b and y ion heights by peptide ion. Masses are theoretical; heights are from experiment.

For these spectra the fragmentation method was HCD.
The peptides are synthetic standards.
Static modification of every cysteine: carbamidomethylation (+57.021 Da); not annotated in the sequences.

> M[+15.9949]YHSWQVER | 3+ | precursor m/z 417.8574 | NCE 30
175.119	51	y1
202.119	5	y3++
304.162	40	y2
311.106	2	b2
361.142	2	b5++
403.230	100	y3
448.165	7	b3
531.289	48	y4
535.197	5	b4
717.368	8	y5
721.276	4	b5
804.400	8	y6
849.335	2	b6

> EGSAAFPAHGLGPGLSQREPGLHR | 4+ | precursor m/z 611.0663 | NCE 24
187.071	2	b2
274.103	2	b3
345.140	1	b4
416.178	1	b5
449.581	5	y12+++
468.588	3	y13+++
540.289	1	y9++
563.246	1	b6
570.976	7	y16+++
579.336	1	y5
594.655	3	y17+++
596.831	1	y10++
625.342	1	y11++
627.006	94	y18+++
673.868	6	y12++
676.029	100	y19+++
699.708	53	y20+++
702.379	8	y13++
723.387	12	y21+++
752.398	9	y22+++
758.921	1	y14++
771.405	3	y23+++
787.432	6	y15++
855.961	1	y16++
891.480	1	y17++
940.006	2	y18++

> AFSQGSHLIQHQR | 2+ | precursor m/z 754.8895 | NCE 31
175.119	29	y1
219.113	36	b2
303.178	24	y2
306.145	5	b3
440.236	42	y3
466.265	24	y7++
491.225	3	b5
509.781	16	y8++
538.291	30	y9++
568.295	80	y4
578.257	4	b6
602.321	11	y10++
645.837	100	y11++
681.379	79	y5
715.316	22	b7
719.371	28	y12++
794.463	69	y6
828.400	33	b8
931.522	49	y7
941.484	22	b9
1018.554	32	y8
1069.542	15	b10
1075.576	78	y9
1203.634	15	y10
1206.601	8	b11
1290.666	34	y11
1334.660	6	b12

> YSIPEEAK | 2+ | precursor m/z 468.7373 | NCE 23
147.113	9	y1
218.150	4	y2
251.103	27	b2
287.148	2	y5++
343.690	12	y6++
364.187	3	b3
573.288	100	y5
590.282	3	b5
686.372	23	y6
773.404	15	y7

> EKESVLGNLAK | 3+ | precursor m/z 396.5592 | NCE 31
147.113	25	y1
218.150	32	y2
258.145	15	b2
308.195	4	y6++
331.234	16	y3
387.187	4	b3
445.277	10	y4
474.219	7	b4
502.298	100	y5
573.288	11	b5
615.382	39	y6

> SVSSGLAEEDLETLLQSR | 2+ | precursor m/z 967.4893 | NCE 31
175.119	36	y1
187.108	23	b2
262.151	34	y2
390.210	41	y3
503.294	51	y4
531.277	16	b6
616.378	44	y5
717.425	38	y6
731.357	14	b8
846.468	65	y7
860.400	14	b9
959.552	48	y8
1074.579	71	y9
1203.622	74	y10
1332.664	97	y11
1403.701	100	y12
1516.785	21	y13
1573.807	20	y14

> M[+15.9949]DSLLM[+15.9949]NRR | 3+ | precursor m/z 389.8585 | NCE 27
175.119	25	y1
223.135	4	y3++
263.070	9	b2
296.653	29	y4++
350.102	2	b3
353.195	100	y5++
409.737	35	y6++
445.263	2	y3
453.253	69	y7++
510.766	74	y8++
576.270	2	b5

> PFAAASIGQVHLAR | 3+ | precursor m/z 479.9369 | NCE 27
175.119	10	y1
245.128	62	b2
246.156	15	y2
248.653	12	y4++
298.187	6	y5++
316.166	34	b3
359.240	16	y3
362.217	3	y6++
387.203	15	b4
390.727	26	y7++
447.269	20	y8++
458.240	9	b5
490.785	50	y9++
496.299	53	y4
526.304	52	y10++
540.285	4	b11++
545.272	9	b6
561.823	58	y11++
595.367	28	y5
597.341	100	y12++
658.356	4	b7
670.875	45	y13++
723.426	15	y6
780.448	79	y7
843.436	4	b9
893.532	13	y8
980.564	20	y9
1051.601	7	y10
1122.638	3	y11

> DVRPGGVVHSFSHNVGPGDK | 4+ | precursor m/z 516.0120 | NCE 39
147.113	79	y1
186.106	2	b3++
208.611	3	y4++
215.103	4	b2
262.140	22	y2
275.140	2	y8+++
291.653	5	b6++
319.161	16	y3
371.204	19	b3
390.722	2	b8++
412.206	10	y8++
416.214	61	y4
427.871	6	y12+++
455.723	6	y9++
459.251	35	b9++
473.235	100	y5
497.248	24	b14+++
502.767	31	b10++
529.257	4	y10++
564.281	4	y17+++
572.304	31	y6
572.773	13	y11++
576.301	8	b11++
582.299	56	b6
619.817	39	b12++
641.302	8	y12++
681.368	60	b7
686.347	20	y7
688.347	11	b13++
745.368	7	b14++
780.436	63	b8
823.413	6	b16++
910.438	5	y9
917.495	4	b9
1004.527	5	b10
1144.538	3	y11
1151.596	4	b11
1238.628	6	b12

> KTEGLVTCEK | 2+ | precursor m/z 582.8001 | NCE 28
147.113	83	y1
230.150	18	b2
276.155	10	y2
359.193	12	b3
436.186	13	y3
529.298	19	b5
537.234	17	y4
628.366	15	b6
636.302	13	y5
806.408	35	y7
889.445	11	b8
935.450	43	y8
1018.487	42	b9
1036.498	100	y9

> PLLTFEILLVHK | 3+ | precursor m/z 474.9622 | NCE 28
147.113	9	y1
211.144	24	b2
248.666	5	y4++
284.172	38	y2
305.208	26	y5++
324.228	14	b3
361.750	17	y6++
383.240	36	y3
425.276	20	b4
426.271	6	y7++
496.324	87	y4
499.805	10	y8++
550.329	13	y9++
572.344	23	b5
606.871	33	y10++
609.408	100	y5
663.413	13	y11++
701.387	83	b6
722.492	36	y6
814.471	33	b7
851.535	10	y7
998.603	9	y8
1099.651	6	y9

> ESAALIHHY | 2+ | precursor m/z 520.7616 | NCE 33
182.081	7	y1
217.082	12	b2
285.145	3	y4++
288.119	13	b3
319.140	100	y2
341.687	13	y5++
359.156	8	b4
377.206	16	y6++
412.724	10	y7++
430.225	2	b8++
456.199	56	y3
472.240	3	b5
569.283	34	y4
585.324	1	b6
682.367	27	y5
722.383	1	b7
753.404	21	y6
824.441	12	y7
859.442	1	b8
911.473	3	y8